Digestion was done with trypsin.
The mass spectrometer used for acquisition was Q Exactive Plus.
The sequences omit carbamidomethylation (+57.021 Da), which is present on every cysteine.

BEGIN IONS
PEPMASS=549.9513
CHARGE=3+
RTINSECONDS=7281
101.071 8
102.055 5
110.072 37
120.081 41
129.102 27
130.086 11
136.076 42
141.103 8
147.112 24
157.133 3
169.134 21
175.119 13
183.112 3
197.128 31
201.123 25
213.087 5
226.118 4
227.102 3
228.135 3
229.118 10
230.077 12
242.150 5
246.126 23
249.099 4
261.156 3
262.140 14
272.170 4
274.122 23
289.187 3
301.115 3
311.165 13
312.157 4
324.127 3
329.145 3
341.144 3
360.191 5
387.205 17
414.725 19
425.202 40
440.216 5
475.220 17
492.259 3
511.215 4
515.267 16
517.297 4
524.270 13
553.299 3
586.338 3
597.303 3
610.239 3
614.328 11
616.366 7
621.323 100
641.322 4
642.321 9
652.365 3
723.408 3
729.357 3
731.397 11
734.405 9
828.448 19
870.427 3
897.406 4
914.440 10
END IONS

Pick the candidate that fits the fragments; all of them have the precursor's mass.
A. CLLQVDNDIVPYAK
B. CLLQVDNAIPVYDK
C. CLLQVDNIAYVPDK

Answer: B
b and y ions matched: 6 for A, 13 for B and 9 for C.

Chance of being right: 99%
Fragment assignments: 101.071 = imm Q, 129.102 = y(1)-18, 130.086 = y(1)-17, 136.076 = imm Y, 147.112 = y(1), 169.134 = int(PV-28), 197.128 = int(PV), 228.135 = int(QV), 230.077 = int(DN), 242.150 = int(LQ), 246.126 = a(2), 262.140 = y(2), 274.122 = b(2), 301.115 = int(DNA), 311.165 = y(5)(2+), 329.145 = int(VDN), 360.191 = int(PVY), 387.205 = b(3), 425.202 = y(3), 475.220 = int(PVYD), 515.267 = b(4), 524.270 = y(4), 586.338 = a(5), 597.303 = b(5)-17, 614.328 = b(5), 621.323 = y(5), 729.357 = b(6), 734.405 = y(6), 897.406 = b(8)-17, 914.440 = b(8)